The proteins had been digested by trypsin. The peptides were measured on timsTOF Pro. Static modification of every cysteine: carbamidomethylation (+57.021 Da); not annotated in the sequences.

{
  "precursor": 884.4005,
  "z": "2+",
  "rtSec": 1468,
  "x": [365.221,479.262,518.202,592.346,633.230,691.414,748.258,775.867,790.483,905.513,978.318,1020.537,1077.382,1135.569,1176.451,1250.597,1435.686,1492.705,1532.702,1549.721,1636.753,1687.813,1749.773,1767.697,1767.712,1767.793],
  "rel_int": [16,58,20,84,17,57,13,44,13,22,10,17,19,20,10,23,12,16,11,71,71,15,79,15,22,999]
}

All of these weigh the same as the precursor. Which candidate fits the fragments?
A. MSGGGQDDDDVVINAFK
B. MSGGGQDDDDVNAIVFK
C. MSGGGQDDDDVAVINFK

A
b and y ions that find a matching peak: 19 for A, 15 for B and 15 for C.

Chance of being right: 99%
What each peak is: 365.22 (y3) | 479.26 (y4) | 592.35 (y5) | 691.41 (y6) | 790.48 (y7) | 905.51 (y8) | 1020.54 (y9) | 1135.57 (y10) | 1250.60 (y11) | 1435.69 (y13) | 1492.71 (y14) | 1549.72 (y15) | 1636.75 (y16) | 518.20 (b6) | 633.23 (b7) | 748.26 (b8) | 978.32 (b10) | 1077.38 (b11) | 1176.45 (b12) | 1532.70 (y15-NH3) | 1767.79 (prec)